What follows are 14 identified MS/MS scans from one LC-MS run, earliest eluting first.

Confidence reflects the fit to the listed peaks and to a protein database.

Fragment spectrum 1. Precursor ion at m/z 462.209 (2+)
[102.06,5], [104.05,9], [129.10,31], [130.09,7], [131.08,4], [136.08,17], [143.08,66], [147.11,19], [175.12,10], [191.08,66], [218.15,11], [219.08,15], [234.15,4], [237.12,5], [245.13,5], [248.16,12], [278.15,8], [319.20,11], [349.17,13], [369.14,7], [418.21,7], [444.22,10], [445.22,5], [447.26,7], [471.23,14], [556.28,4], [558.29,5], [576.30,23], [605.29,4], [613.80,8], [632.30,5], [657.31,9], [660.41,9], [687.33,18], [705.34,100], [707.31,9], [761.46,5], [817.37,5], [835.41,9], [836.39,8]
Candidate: SMEEQATK
How sure: high
Modified residues: none
Calculated mass: 922.4066 Da
Protein match: cytochrome-c oxidase (Celly_2050, F0RE97)
Position in protein: 662-669
Taxon: Cellulophaga lytica
Peak labels: y1 (147.11); y2 (248.16); y3 (319.20); y4 (447.26); y5 (576.30); y6 (705.34); b2 (219.08); y1-H2O (129.10); y1-NH3 (130.09); y5-H2O (558.29); y6-H2O (687.33); a2 (191.08); Imm-E (102.06); Imm-M (104.05)

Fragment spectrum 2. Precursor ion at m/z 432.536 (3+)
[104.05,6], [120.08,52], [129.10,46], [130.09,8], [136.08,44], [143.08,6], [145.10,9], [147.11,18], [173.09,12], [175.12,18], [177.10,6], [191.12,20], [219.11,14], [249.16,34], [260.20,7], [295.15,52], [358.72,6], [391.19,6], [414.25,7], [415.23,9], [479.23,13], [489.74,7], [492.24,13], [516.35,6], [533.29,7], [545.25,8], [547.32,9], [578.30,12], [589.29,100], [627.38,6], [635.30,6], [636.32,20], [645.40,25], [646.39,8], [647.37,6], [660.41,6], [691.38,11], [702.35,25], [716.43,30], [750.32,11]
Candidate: STESDDKINMR
How sure: high
Modified residues: none
Calculated mass: 1294.5823 Da
Protein match: Guanylate kinase (gmk, F0RAS7)
Position in protein: 140-150
Taxon: Cellulophaga lytica
Peak labels: y1 (175.12); y4 (533.29); y8²⁺ (489.74); y9-H2O²⁺ (545.25); Imm-M (104.05)

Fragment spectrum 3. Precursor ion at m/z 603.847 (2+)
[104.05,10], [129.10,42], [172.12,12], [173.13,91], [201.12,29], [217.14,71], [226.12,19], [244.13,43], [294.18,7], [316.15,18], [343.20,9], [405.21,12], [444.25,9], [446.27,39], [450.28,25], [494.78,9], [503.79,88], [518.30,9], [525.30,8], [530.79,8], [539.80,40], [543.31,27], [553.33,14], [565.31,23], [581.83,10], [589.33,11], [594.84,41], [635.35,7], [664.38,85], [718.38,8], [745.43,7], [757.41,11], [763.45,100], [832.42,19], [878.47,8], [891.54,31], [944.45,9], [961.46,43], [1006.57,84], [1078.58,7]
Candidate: TVDKVVDRFK
How sure: very high
Modified residues: none
Calculated mass: 1205.6768 Da
Protein match: 3-hydroxyacyl-CoA dehydrogenase NAD-binding protein (Celly_2545, F0RIL8)
Position in protein: 344-353
Taxon: Cellulophaga lytica
Peak labels: y2 (294.18); y3 (450.28); y4 (565.31); y5 (664.38); y6 (763.45); y7 (891.54); y7²⁺ (446.27); y8 (1006.57); y8²⁺ (503.79); y9²⁺ (553.33); b2 (201.12); b3 (316.15); b4 (444.25); b5 (543.31); b7 (757.41); b9²⁺ (530.79); y1-H2O (129.10); y6-H2O (745.43); y8-H2O²⁺ (494.78); b5-H2O (525.30); a2 (173.13); prec-H2O²⁺ (594.84); internal DK (244.13); internal VDK (343.20)
Another precursor seems to contribute: MIENEALNGSK (2+, m/z 603.30): y4 (405.21); y5 (518.30); y6 (589.33); y7 (718.38); y8 (832.42); y9 (961.46)

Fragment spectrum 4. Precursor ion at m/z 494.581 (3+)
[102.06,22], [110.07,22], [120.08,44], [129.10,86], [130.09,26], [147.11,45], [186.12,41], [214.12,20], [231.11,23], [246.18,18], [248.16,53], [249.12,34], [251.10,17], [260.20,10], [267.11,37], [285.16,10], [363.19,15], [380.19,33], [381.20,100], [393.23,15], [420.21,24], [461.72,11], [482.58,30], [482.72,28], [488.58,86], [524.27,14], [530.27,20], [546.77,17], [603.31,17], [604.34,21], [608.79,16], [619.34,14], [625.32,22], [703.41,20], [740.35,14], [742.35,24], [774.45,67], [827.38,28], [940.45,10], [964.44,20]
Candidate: EFLKHSDTFETK
How sure: very high
Modified residues: none
Calculated mass: 1480.7198 Da
Protein match: UDP-N-acetylglucosamine 2-epimerase (non-hydrolyzing) (Celly_1355, F0RHE1)
Position in protein: 23-34
Taxon: Cellulophaga lytica
Peak labels: y1 (147.11); y2 (248.16); y4 (524.27); y5 (625.32); y6 (740.35); y7 (827.38); y8 (964.44); y8²⁺ (482.72); y9²⁺ (546.77); y10²⁺ (603.31); y1-H2O (129.10); y1-NH3 (130.09); b6-NH3²⁺ (363.19); b7-H2O²⁺ (420.21); b8-H2O (940.45); b10-H2O²⁺ (608.79); a1 (102.06); a2 (249.12); prec-H2O³⁺ (488.58); Imm-H (110.07); Imm-F (120.08)

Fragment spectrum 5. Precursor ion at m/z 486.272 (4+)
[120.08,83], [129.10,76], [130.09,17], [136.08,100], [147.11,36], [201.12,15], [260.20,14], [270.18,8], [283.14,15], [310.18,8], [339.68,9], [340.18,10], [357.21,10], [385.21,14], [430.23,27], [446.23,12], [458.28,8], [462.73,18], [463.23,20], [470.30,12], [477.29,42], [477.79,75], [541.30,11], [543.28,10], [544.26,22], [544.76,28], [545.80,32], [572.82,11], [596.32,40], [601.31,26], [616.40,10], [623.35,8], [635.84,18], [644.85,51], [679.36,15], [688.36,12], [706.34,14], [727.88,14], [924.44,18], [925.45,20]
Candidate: IKDIPSPTGSIRGETGSVK
How sure: high
Modified residues: none
Calculated mass: 1941.0531 Da
Protein match: Gliding motility-associated protein GldM (Celly_0757, F0RCB2)
Position in protein: 409-427
Taxon: Cellulophaga lytica
Peak labels: y1 (147.11); y11²⁺ (545.80); y12²⁺ (596.32); y13²⁺ (644.85); y13³⁺ (430.23); y14²⁺ (688.36); b3 (357.21); b4 (470.30); y1-H2O (129.10); y1-NH3 (130.09); y13-H2O²⁺ (635.84); y14-H2O²⁺ (679.36); y15-H2O²⁺ (727.88)

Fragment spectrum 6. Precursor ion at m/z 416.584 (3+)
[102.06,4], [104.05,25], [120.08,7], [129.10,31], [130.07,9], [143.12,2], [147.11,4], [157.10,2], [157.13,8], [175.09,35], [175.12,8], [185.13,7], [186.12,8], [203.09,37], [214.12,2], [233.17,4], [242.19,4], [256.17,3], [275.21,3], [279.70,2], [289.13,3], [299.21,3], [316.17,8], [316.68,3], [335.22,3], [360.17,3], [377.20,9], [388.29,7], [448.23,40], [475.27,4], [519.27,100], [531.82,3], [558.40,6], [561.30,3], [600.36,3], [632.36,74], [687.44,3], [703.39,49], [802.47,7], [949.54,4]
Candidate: GKIFDEGILKK
How sure: high
Modified residues: none
Calculated mass: 1246.7285 Da
Protein match: Glycosyl transferase group 1 (Celly_2631, F0R9V3)
Position in protein: 237-247
Taxon: Cellulophaga lytica
Peak labels: y1 (147.11); y2 (275.21); y3 (388.29); y5 (558.40); y5²⁺ (279.70); y6 (687.44); y7 (802.47); y8 (949.54); y8²⁺ (475.27); y9²⁺ (531.82); b2 (186.12); b3 (299.21); b5 (561.30); y1-H2O (129.10); y6-H2O²⁺ (335.22); Imm-E (102.06); Imm-F (120.08)

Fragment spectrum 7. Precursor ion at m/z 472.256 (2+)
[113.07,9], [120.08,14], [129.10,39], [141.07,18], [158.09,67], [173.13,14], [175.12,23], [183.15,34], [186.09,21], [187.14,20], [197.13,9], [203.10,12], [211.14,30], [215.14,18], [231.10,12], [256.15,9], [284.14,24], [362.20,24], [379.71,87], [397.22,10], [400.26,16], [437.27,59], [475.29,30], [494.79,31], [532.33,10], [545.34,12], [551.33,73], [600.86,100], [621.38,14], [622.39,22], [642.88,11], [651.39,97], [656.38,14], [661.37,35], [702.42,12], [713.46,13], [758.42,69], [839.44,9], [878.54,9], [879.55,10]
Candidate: NAPWLTNK
How sure: very high
Modified residues: none
Calculated mass: 942.4923 Da
Protein match: Peptidoglycan glycosyltransferase (Celly_0504, F0RA10)
Position in protein: 342-349
Taxon: Cellulophaga lytica
Peak labels: y3 (362.20); y4 (475.29); y5 (661.37); y6 (758.42); y6²⁺ (379.71); b2 (186.09); y1-H2O (129.10); a2 (158.09); internal PWL (397.22)

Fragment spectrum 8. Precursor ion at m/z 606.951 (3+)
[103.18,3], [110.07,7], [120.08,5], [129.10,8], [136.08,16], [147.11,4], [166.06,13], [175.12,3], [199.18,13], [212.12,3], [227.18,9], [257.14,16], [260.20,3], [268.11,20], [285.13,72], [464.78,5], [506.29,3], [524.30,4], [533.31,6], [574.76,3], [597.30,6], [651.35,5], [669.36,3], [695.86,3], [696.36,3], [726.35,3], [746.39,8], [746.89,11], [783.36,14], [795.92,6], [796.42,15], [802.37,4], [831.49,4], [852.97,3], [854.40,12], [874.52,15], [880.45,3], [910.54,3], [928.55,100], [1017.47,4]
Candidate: IAEMATNAYAGESATYR
How sure: high
Modified residues: none
Calculated mass: 1817.8254 Da
Protein match: Butyryl-CoA dehydrogenase (Celly_2543, F0RIL6)
Position in protein: 313-329
Taxon: Cellulophaga lytica
Peak labels: y1 (175.12); y5 (597.30); y6 (726.35); y7 (783.36); y8 (854.40); y9 (1017.47); b8 (802.37); Imm-Y (136.08)

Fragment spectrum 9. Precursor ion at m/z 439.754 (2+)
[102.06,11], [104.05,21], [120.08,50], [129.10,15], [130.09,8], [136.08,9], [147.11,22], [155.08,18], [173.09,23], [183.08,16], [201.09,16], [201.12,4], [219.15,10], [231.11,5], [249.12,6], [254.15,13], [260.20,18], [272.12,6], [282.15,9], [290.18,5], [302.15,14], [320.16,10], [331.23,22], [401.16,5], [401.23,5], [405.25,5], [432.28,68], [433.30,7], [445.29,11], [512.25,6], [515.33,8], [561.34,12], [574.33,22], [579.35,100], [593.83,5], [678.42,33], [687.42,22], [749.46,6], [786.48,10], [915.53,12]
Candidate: EAVFTALK
How sure: very high
Modified residues: none
Calculated mass: 877.4909 Da
Protein match: 4-hydroxythreonine-4-phosphate dehydrogenase (Celly_1271, F0RGS0)
Position in protein: 318-325
Taxon: Cellulophaga lytica
Peak labels: y1 (147.11); y2 (260.20); y3 (331.23); y4 (432.28); y5 (579.35); y5²⁺ (290.18); y6 (678.42); y7 (749.46); b2 (201.09); y1-H2O (129.10); y1-NH3 (130.09); y5-H2O (561.34); b2-H2O (183.08); b3-H2O (282.15); a1 (102.06); a2 (173.09); internal FT-H2O (231.11); internal FT (249.12); internal FTA-H2O (302.15); internal FTA (320.16); Imm-F (120.08)
Another precursor seems to contribute: MDGVEVLEAARK (3+, m/z 439.90): y4 (445.29); y5 (574.33); y6 (687.42); y7 (786.48); y8 (915.53)

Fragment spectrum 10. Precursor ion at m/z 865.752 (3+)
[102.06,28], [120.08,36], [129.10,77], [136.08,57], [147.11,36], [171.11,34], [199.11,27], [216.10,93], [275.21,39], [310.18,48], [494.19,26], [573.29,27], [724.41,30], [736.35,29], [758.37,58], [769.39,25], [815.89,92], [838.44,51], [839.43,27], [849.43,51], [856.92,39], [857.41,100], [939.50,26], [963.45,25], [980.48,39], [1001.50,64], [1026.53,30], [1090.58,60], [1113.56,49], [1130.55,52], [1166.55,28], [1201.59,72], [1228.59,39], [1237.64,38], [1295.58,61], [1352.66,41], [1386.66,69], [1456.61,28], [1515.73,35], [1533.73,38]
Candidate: KDESIYLMGEEVAEYNGAYKASK
How sure: very high
Modified residues: none
Calculated mass: 2594.2210 Da
Protein match: Pyruvate dehydrogenase (Acetyl-transferring) (Celly_1956, F0RD77)
Position in protein: 20-42
Taxon: Cellulophaga lytica
Peak labels: y1 (147.11); y7 (724.41); y8 (838.44); y9 (1001.50); y10 (1130.55); y11 (1201.59); b5 (573.29); b6 (736.35); b7 (849.43); b8 (980.48); b10 (1166.55); b11 (1295.58); y1-H2O (129.10); b8-NH3 (963.45); Imm-E (102.06); Imm-Y (136.08)
Another precursor seems to contribute: TPFGTDSSGLTQMVYK (2+, m/z 866.42): b2 (199.11); y2 (310.18); y6 (769.39); y8 (939.50); y9 (1026.53); y10 (1113.56); y11 (1228.59); y13 (1386.66); y14 (1533.73)

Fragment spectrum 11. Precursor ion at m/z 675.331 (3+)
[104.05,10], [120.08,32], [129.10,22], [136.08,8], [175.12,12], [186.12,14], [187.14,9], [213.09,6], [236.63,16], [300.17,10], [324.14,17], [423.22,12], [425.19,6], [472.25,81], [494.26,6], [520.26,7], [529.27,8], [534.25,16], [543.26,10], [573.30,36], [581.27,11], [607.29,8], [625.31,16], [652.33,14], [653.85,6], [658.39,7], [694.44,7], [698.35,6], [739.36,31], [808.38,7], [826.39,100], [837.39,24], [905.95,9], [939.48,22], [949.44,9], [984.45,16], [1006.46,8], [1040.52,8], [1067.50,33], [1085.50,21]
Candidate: WHTISPDFTISSASAFEK
How sure: very high
Modified residues: none
Calculated mass: 2022.9687 Da
Protein match: Dipeptidyl carboxypeptidase (Celly_2846, F0RBL3)
Position in protein: 587-604
Taxon: Cellulophaga lytica
Peak labels: y3 (423.22); y4 (494.26); y6 (652.33); y7 (739.36); y8 (826.39); y9 (939.48); y10 (1040.52); b2 (324.14); b3 (425.19); b5 (625.31); b7 (837.39); b8 (984.45); b9 (1085.50); b9²⁺ (543.26); y1-H2O (129.10); y8-H2O (808.38); b4-H2O (520.26); b5-H2O (607.29); b9-H2O (1067.50); b9-H2O²⁺ (534.25); internal PD (213.09); Imm-F (120.08)

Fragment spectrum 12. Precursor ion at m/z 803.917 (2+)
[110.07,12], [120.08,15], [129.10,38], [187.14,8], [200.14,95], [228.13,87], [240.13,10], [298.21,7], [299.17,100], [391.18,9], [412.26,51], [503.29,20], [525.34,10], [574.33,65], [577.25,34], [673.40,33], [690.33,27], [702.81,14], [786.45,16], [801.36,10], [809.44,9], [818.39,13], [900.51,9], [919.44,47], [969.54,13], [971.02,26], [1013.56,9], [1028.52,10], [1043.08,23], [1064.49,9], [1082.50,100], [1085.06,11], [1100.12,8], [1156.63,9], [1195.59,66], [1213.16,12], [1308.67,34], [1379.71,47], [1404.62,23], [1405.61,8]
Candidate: NIALIYTQLGEDEK
How sure: high
Modified residues: none
Calculated mass: 1605.8250 Da
Protein match: Tetratricopeptide TPR_1 repeat-containing protein (Celly_2415, F0RHG6)
Position in protein: 233-246
Taxon: Cellulophaga lytica
Peak labels: y3 (391.18); y5 (577.25); y6 (690.33); y7 (818.39); y8 (919.44); y9 (1082.50); y10 (1195.59); y11 (1308.67); y12 (1379.71); b2 (228.13); b3 (299.17); b4 (412.26); b5 (525.34); y1-H2O (129.10); y7-NH3 (801.36); y9-H2O (1064.49); b9-NH3 (1013.56); a2 (200.14); internal IAL (298.21)

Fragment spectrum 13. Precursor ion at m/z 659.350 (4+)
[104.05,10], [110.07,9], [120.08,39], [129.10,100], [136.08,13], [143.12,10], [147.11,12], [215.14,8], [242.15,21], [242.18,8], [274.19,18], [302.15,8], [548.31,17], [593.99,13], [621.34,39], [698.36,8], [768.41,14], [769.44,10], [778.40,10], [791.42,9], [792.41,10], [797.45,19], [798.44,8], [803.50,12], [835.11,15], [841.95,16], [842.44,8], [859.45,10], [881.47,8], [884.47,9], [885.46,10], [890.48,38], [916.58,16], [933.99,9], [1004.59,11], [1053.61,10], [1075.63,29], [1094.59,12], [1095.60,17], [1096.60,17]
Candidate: HIIEQFSPTAFNAKEWAELFKK
How sure: high
Modified residues: none
Calculated mass: 2633.3642 Da
Protein match: alpha-L-fucosidase (Celly_0440, F0R9F3)
Position in protein: 119-140
Taxon: Cellulophaga lytica
Peak labels: y1 (147.11); y13²⁺ (791.42); y14²⁺ (841.95); y15²⁺ (890.48); y15³⁺ (593.99); y16²⁺ (933.99); b5 (621.34); b6 (768.41); y1-H2O (129.10); y15-H2O²⁺ (881.47); Imm-H (110.07); Imm-F (120.08)

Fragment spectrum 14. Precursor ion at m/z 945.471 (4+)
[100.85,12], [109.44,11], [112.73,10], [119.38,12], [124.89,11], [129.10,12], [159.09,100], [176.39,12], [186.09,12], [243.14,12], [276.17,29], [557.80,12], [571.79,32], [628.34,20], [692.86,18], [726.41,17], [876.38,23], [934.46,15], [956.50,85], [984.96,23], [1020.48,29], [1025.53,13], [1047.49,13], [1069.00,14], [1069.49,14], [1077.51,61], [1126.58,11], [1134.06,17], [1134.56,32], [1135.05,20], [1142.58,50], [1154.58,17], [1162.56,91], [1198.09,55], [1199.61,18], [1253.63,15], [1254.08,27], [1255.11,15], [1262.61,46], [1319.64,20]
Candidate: ANIKADITEWLEAGINATYSITDKNGIQENNDTR
How sure: high
Modified residues: none
Calculated mass: 3777.8446 Da
Protein match: TonB-dependent receptor plug (Celly_2352, F0RGW7)
Position in protein: 333-366
Taxon: Cellulophaga lytica
Peak labels: y2 (276.17); y7 (876.38); y16²⁺ (934.46); y17²⁺ (984.96); y18²⁺ (1020.48); y19²⁺ (1077.51); y20²⁺ (1134.06); y21²⁺ (1162.56); y22²⁺ (1198.09); y23²⁺ (1262.61); b2 (186.09); b7 (726.41); b9 (956.50); b10 (1142.58); b10²⁺ (571.79); b11²⁺ (628.34); b12²⁺ (692.86); y19-NH3²⁺ (1069.00); y23-NH3²⁺ (1254.08); internal LE (243.14); Imm-W (159.09); y20²⁺ isotope (1134.56)

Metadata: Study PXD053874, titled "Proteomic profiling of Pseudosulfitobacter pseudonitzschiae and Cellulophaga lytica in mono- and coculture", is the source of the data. Species listed for the study: Cellulophaga lytica and Pseudosulfitobacter pseudonitzschiae. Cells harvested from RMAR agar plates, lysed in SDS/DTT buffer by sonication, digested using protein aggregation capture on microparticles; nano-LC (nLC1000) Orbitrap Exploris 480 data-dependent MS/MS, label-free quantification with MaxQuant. Conditions of this sample: material: cells from agar colonies; medium: RMAR agar (1.2% agar). The proteins underwent trypsin digestion. The peptide ions were fragmented by HCD; the mass spectrometer was Orbitrap Exploris 480.